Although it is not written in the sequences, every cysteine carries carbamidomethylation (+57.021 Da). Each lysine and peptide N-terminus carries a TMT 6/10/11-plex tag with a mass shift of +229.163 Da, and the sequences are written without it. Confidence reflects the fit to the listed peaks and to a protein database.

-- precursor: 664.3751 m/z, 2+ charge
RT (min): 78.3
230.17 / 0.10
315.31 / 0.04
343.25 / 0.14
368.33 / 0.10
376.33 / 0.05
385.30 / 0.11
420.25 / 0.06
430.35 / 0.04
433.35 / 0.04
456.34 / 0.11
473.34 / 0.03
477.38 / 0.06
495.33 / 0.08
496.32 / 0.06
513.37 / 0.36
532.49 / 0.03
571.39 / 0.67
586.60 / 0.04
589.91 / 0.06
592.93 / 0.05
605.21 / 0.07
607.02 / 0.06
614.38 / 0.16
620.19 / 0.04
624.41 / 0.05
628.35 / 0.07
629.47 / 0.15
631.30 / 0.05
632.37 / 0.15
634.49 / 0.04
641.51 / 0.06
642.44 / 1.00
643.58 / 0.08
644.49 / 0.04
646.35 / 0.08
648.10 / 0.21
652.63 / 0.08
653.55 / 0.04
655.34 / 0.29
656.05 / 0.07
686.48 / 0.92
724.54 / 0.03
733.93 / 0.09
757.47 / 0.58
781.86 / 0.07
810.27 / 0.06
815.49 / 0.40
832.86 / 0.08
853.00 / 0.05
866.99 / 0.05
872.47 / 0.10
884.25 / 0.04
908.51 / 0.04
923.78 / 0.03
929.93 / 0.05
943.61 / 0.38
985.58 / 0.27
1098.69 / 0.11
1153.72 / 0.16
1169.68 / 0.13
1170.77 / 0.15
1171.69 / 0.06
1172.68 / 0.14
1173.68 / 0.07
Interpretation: LLDDEQPLR
How sure: 0.99
Modifications: only the fixed ones; Formula: C55[13C]4H99N14[15N]O19; Calculated monoisotopic mass: 1326.7346 Da; Precursor mass error: +0.8 ppm; Share of listed intensity explained: 64%; Bond coverage: 7 of 8; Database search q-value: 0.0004; Protein match: Ras association domain-containing protein 1 (RASSF1, Q9NS23); Protein positions: 263-271
Fragment matches:
a1	315.31
b1	343.25
y3-NH3	368.33
y3	385.30
b2	456.34
y4-H2O	495.33
y4	513.37
b3	571.39
y5-H2O	624.41
y5	642.44
y5 iso1	643.58
prec-H2O²⁺	655.34
b4	686.48
y6	757.47
b5	815.49
y7	872.47
b6	943.61
y8	985.58
b8	1153.72

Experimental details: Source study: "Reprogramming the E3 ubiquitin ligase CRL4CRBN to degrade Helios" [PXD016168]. Taxonomy: Homo sapiens. Conditions of this sample: run type: fraction series; strain: Jurkat; material: cells; health: T-cell acute lymphoblastic leukemia cell line; time: 4 hours; tmt channels: vehicle (DMSO) x3, ALV1 1 µM, ALV2 1 µM; fraction: 12. Proteolytic enzyme: trypsin. Data were collected with CID fragmentation on Orbitrap Fusion Lumos. Fragments were measured at unit resolution, so match them within 0.5 m/z.